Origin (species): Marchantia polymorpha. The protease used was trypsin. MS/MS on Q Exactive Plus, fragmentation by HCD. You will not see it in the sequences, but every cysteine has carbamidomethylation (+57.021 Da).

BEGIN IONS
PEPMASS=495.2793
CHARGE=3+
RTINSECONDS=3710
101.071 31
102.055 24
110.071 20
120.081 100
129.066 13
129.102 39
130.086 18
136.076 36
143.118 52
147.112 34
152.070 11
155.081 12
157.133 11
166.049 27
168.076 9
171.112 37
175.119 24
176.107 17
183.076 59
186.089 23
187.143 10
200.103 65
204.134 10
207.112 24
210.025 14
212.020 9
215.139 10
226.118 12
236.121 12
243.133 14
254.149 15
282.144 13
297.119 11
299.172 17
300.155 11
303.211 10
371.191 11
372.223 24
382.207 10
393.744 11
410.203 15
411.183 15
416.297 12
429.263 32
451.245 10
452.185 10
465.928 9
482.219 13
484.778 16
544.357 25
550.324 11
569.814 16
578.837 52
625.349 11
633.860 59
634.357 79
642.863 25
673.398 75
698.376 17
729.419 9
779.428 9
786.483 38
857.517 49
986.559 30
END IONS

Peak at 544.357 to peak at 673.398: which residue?
The observed gap, 129.041, agrees with the residue mass of glutamate (E), 129.043.

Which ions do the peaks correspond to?
147.112 is y1, 303.211 is y2, 416.297 is y3, 544.357 is y4, 673.398 is y5, 786.483 is y6, 393.744 is y6++, 857.517 is y7, 429.263 is y7++, 986.559 is y8, 550.324 is y9++, 578.837 is y10++, 642.863 is y11++, 200.103 is b2, 129.102 is y1-H2O, 130.086 is y1-NH3, 484.778 is y8-H2O++, 633.860 is y11-H2O++, 634.357 is y11-NH3++, 698.376 is y12-NH3++, 183.076 is b2-NH3, 143.118 is internal GL-CO, 171.112 is internal GL, 215.139 is internal LE-CO, 243.133 is internal LE, 282.144 is internal GLE-H2O, 299.172 is internal QGL, 300.155 is internal GLE, 371.191 is internal IEQ, 101.071 is Q immonium, 102.055 is E immonium

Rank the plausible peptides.
AQQGLEAIEQLRK
ID confidence: 0.99

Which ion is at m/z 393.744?
The m/z 393.744 peak is y6++, meaning the last 6 residues (IEQLRK), charge 2+.